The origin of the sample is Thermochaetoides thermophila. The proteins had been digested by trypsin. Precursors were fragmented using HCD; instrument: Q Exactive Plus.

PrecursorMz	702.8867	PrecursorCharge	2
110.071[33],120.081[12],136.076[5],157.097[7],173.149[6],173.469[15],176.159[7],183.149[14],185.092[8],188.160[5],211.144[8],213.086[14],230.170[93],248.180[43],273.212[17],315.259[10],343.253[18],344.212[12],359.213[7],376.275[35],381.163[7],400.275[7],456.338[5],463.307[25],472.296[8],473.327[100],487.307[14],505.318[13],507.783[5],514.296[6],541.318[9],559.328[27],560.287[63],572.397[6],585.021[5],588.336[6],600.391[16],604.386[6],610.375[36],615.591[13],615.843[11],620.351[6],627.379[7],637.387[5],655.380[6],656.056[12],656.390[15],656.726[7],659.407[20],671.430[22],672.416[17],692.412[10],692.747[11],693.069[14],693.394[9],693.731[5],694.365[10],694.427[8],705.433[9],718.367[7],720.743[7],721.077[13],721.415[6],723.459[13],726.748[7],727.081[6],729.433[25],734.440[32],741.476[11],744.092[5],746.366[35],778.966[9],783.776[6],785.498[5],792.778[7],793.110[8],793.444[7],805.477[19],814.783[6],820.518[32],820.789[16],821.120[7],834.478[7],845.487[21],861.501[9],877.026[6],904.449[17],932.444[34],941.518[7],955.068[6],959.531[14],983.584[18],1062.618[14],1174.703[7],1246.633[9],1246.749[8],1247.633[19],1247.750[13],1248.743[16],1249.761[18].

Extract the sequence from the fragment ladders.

Precursor m/z = 702.8867, charge = 2+, neutral mass = 1403.759 Da.

y ions: C-terminus first, starting mass water plus a proton (19.018):
y1 376.275: +357.257 = K(+229.16)
y2 473.327: +97.052 = P
y3 659.407: +186.080 = W
y4 845.487: +186.080 = W
Remaining mass between the last y ion and MH+: 559.28 = an open gap

Start at 1.007 (a proton) and follow the b series from the N-terminus:
b1 344.212: +343.205 = N with the terminal +229.16
b3 560.287: +216.075 = a gap consistent with D + T, or E + S
b4 746.366: +186.079 = W
b5 932.444: +186.078 = W
Mass difference, last b ion to MH+ minus H2O: 454.31 = a gap consistent with K(+229.16) + P

That gives (tmt)-N[216.075]WWPK(tmt); these steps do not settle the rest.

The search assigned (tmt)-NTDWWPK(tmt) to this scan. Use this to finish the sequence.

Gap 216.075 -> TD (216.075)
Calculated mass 1403.760 Da; observed 1403.759 Da.

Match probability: 0.98
Peak identities:
  376.275 y1
  473.327 y2
  659.407 y3
  845.487 y4
  344.212 b1
  560.287 b3
  746.366 b4
  932.444 b5
  718.367 a4
  904.449 a5
  230.170 cleaved tag
Further peaks fit a co-eluting peptide: (tmt)-LGSIAPNFK(tmt), 2+, precursor 702.93. Ions: b2 400.275, b3 487.307, b4 600.391, y3 637.387, b5 671.430, y4 734.440, y5 805.477, y8 1062.618